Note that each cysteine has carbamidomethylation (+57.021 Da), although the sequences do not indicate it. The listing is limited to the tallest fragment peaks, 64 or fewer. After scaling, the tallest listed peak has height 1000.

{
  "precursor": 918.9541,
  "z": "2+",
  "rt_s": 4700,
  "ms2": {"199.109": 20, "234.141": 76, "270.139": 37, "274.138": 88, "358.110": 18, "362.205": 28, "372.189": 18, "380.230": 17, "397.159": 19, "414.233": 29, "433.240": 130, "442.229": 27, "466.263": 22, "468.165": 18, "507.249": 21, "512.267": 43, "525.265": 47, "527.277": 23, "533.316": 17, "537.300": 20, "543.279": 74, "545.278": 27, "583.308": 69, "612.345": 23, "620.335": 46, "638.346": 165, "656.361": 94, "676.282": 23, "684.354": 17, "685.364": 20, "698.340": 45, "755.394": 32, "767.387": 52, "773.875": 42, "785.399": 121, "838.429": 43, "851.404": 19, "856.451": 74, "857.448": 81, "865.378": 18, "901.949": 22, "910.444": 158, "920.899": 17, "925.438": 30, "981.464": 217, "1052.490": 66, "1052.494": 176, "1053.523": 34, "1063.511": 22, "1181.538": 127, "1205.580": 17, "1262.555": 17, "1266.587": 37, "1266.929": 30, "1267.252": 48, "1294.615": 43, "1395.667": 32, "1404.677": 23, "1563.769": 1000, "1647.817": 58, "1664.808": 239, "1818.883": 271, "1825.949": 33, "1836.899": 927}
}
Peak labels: 1563.769 y15, 1836.899 prec, 1664.808 y16, 981.464 y9, 1052.494 y10, 638.346 b7-H2O, 910.444 prec-NH3++, 433.240 y4, 1181.538 y11, 785.399 b8, 656.361 b7, 274.138 b3, 857.448 b9 13C, 234.141 y2, 856.451 b9, 543.279 b6, 583.308 internal-PATLEA, 1647.817 y16-NH3, 767.387 b8-H2O, 525.265 b6-H2O, 698.340 y13++, 512.267 internal-PATLE, 838.429 b9-H2O, 1294.615 y12, 773.875 y15-NH3++, 1395.667 y13, 414.233 a5, 362.205 y3, 442.229 b5, 1404.677 b14, 199.109 internal-TP
Sequences that fit:
1. TATPATLEAGNDYVAQSK (0.99)
Modified residues: none; Chemical formula: C78H125N21O30; Intensity explained: 80%; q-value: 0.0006; Precursor neutral mass: 1835.894 Da; Order not shown by the fragments: T1-A2, P4-A5, G10-V14, S17-K18

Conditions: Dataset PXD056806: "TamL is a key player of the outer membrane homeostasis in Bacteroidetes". Organism of origin: Flavobacterium johnsoniae. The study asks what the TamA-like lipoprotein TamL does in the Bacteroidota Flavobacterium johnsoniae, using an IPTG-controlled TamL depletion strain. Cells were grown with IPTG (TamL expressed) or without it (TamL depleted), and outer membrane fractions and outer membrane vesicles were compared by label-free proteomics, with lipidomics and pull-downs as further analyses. Conditions of this sample: medium: CYE medium. The peptides result from digestion with trypsin. What were the spectra measured on? timsTOF Pro.